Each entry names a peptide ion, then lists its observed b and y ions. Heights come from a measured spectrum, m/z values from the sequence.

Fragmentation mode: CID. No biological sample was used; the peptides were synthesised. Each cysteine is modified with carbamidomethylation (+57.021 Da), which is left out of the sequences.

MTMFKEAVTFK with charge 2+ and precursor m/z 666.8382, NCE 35
233.0954   8 b2
283.1708   1 y5^2
294.1812   15 y2
320.1533   1 b5^2
364.1359   9 b3
395.2289   29 y3
411.7396   7 y7^2
420.1931   1 b7^2
469.7274   1 b8^2
494.2973   14 y4
511.2043   9 b4
520.2512   2 b9^2
550.7941   100 y9^2
565.3344   28 y5
593.7854   2 b10^2
601.3179   40 y10^2
639.2993   10 b5
694.3770   65 y6
768.3419   13 b6
822.4720   72 y7
839.3790   10 b7
938.4474   24 b8
969.5404   75 y8
1039.4951   16 b9
1100.5809   38 y9
1186.5635   11 b10
1201.6285   11 y10

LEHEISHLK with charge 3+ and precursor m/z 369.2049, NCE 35
147.1128   3 y1
190.6001   1 b3^2
199.1315   4 y3^2
242.6475   3 y4^2
243.1339   14 b2
255.1214   1 b4^2
260.1969   4 y2
299.1896   5 y5^2
311.6634   2 b5^2
355.1794   12 b6^2
380.1928   4 b3
397.2558   4 y3
423.7089   14 b7^2
432.2403   100 y7^2
480.2509   8 b8^2
484.2878   12 y4
496.7616   24 y8^2
509.2354   5 b4
597.3719   6 y5
622.3195   1 b5
709.3515   1 b6
726.4145   5 y6
846.4105   1 b7

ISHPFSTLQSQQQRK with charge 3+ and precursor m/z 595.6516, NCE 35
201.1234   1 b2
216.1399   1 y3^2
218.1212   1 b4^2
303.2139   1 y2
335.1714   1 b6^2
338.1823   7 b3
344.1985   1 y5^2
431.2725   1 y3
442.2372   1 b8^2
451.7438   1 y7^2
506.2665   1 b9^2
508.2858   1 y8^2
549.7825   1 b10^2
559.3311   2 y4
613.8118   1 b11^2
669.3355   1 b6
675.8599   5 y11^2
677.8411   1 b12^2
687.3896   1 y5
724.3862   100 y12^2
770.3832   1 b7
774.4217   1 y6
792.9157   8 y13^2
819.9210   1 b14^2
836.4317   3 y14^2
883.4672   1 b8
902.4802   1 y7
1011.5258   1 b9
1015.5643   1 y8
1098.5579   1 b10
1203.6440   1 y10
1226.6165   1 b11
1350.7124   1 y11
1482.7335   1 b13

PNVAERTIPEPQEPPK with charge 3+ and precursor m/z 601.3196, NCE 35
171.1128   1 y3^2
212.1030   18 b2
244.1656   4 y2
311.1714   10 b3
334.1797   7 b6^2
341.2183   25 y3
348.1898   11 y6^2
382.2085   4 b4
384.7036   20 b7^2
441.2456   51 b8^2
461.2375   75 y8^2
470.2609   5 y4
489.7720   10 b9^2
511.2511   4 b5
517.7795   6 y9^2
554.2933   21 b10^2
598.3195   1 y5
602.8196   1 b11^2
666.8489   5 b12^2
667.3522   8 b6
695.3723   48 y6
710.8752   19 y12^2
731.3702   28 b13^2
746.3937   86 y13^2
768.3999   11 b7
779.8966   7 b14^2
795.9279   92 y14^2
824.4149   6 y7
828.4230   7 b15^2
881.4839   56 b8
921.4677   100 y8
978.5367   1 b9
1034.5516   1 y9
1107.5793   6 b10
1135.5994   1 y10
1204.6321   1 b11
1291.7004   1 y11
1332.6907   1 b12
1461.7333   1 b13